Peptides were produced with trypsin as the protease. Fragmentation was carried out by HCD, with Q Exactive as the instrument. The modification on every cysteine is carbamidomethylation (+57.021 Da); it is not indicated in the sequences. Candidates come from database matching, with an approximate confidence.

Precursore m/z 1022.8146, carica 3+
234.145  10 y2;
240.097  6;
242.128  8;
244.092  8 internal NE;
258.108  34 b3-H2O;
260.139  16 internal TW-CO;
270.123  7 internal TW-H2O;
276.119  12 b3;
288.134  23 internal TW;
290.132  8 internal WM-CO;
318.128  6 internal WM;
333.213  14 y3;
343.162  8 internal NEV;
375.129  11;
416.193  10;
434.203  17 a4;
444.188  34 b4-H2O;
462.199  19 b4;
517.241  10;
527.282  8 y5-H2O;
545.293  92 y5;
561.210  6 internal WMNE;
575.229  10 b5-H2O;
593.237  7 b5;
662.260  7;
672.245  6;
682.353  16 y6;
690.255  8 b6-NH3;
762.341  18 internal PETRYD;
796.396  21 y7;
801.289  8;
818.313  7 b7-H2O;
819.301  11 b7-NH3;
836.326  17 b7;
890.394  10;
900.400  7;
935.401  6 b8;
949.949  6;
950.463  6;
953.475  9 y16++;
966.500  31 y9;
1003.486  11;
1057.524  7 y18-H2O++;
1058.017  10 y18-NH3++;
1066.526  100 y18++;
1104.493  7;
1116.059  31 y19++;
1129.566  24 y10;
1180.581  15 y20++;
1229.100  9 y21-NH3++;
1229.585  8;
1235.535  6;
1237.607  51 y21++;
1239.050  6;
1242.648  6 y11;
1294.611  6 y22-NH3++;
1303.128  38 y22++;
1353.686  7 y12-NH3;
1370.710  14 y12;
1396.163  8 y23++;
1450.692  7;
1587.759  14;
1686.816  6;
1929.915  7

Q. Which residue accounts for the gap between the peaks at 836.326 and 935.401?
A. Subtraction gives 99.075, which matches the residue mass of valine (V) (99.068).

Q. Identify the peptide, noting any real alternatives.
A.
1. SSTWMNEVPETRYDQLYGINHPDVSK (confident)

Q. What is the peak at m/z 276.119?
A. Peak at m/z 276.119, assigned b3: the first 3 residues (SST), charge 1+.

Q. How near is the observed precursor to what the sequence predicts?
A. The computed m/z is 1022.8136; the error is therefore +1.0 ppm.

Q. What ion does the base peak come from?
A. That peak, m/z 1066.526, is y18++: the last 18 residues (PETRYDQLYGINHPDVSK), charge 2+.

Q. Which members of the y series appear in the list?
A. y2, y3, y5, y6, y7, y9, y10, y11, y12, y16, y18, y19, y20, y21, y22 and y23.